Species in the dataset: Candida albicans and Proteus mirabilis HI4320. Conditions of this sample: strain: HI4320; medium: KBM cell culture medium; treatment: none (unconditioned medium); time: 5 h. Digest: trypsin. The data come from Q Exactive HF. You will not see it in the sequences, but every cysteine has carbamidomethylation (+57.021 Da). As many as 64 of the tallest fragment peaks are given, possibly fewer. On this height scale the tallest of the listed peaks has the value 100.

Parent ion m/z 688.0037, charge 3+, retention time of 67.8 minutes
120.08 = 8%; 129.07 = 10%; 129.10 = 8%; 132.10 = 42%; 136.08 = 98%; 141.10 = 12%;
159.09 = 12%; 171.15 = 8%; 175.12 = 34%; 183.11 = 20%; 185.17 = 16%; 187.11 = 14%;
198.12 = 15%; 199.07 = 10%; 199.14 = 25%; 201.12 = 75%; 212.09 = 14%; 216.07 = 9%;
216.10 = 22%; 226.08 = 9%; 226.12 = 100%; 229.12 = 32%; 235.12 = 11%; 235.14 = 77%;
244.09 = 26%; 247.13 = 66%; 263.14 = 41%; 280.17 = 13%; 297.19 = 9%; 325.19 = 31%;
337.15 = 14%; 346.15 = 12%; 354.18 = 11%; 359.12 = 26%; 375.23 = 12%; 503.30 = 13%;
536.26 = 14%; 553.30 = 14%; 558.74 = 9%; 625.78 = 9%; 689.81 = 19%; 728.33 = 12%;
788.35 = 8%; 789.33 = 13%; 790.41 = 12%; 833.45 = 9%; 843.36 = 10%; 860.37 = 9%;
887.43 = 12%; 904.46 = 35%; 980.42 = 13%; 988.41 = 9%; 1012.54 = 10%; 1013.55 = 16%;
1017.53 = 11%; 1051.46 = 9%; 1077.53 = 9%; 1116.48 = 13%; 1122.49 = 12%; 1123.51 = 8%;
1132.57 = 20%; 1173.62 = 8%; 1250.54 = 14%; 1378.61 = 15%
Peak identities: y1+ +I = 132.10, y2+ +D = 247.13, b2+ +VY = 263.14, b7+ = 728.33, b8+ +N[Deamidated] = 843.36, b9+ +H = 980.42, b10+ +A = 1051.46, b11+ +A = 1122.49, b12+ +Q = 1250.54, b12++ = 625.78, b13+ +Q = 1378.61, b13++ = 689.81, y2-H2O+ = 229.12, a2+ = 235.14, internal PQV = 325.19, internal QQP = 354.18, internal PQVLD = 553.30, immonium Y = 136.08
Putative peptide: VYAGAEHN[Deamidated]HAAQQPQVLDI
Assignment confidence: strong, 95%
PTMs: deamidation on N8 | Formula: C90H136N26O30 | Calculated mass: 2060.9916 Da | Precursor error: -1.1 ppm | Backbone bonds with an ion: 10 of 18 | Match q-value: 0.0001 | Protein match: Large ribosomal subunit protein uL13 (rplM, B4EXL9) | Location: 124-142 | Species: Proteus mirabilis | Precursor neutral mass: 2060.989 Da | Stretches of unproven order: V1-Y2, A3-H7, P14-L17